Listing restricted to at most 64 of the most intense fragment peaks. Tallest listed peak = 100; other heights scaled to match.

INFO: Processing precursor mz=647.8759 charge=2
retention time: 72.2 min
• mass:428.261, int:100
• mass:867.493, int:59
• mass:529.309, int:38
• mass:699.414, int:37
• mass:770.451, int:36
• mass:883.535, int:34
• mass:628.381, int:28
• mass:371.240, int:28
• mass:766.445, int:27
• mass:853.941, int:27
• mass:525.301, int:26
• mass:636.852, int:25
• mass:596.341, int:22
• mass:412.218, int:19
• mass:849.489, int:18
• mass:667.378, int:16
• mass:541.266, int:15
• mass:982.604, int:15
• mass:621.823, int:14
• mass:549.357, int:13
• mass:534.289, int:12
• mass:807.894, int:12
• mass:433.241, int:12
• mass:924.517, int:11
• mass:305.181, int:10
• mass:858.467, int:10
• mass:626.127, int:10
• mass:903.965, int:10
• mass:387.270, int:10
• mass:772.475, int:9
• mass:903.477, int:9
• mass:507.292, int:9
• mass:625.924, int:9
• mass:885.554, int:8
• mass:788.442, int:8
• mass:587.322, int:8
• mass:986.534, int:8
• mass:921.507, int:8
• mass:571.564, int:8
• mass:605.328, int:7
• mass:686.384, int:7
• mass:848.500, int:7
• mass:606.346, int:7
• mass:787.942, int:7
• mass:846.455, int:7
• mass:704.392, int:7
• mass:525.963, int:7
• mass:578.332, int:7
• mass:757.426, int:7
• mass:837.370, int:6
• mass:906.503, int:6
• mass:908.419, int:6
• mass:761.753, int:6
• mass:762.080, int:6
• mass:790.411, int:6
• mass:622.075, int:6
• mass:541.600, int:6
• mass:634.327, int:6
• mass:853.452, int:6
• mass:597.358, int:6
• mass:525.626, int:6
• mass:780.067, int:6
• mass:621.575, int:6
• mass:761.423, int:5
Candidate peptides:
- SPGAVLAAVTGPVR [very high]
Modified residues: none
Explained intensity: 57%
Neutral mass: 1293.737 Da
Peptide ends: one end was not made by the enzyme
Fragment matches:
- y(3), 371.240
- y(4), 428.261
- y(5), 529.309
- y(6), 628.381
- y(7), 699.414
- y(8), 770.451
- y(9), 883.535
- y(10), 982.604
- b(5), 412.218
- b(6), 525.301
- b(7), 596.341
- b(8), 667.378
- b(9), 766.445
- b(10), 867.493
- b(11), 924.517
- b(6)-H2O, 507.292
- b(7)-H2O, 578.332
- b(10)-H2O, 849.489
- b(11)-H2O, 906.503

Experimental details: The protease here was trypsin. The fragmentation method was CID, and the measurements were made on LTQ Orbitrap Velos.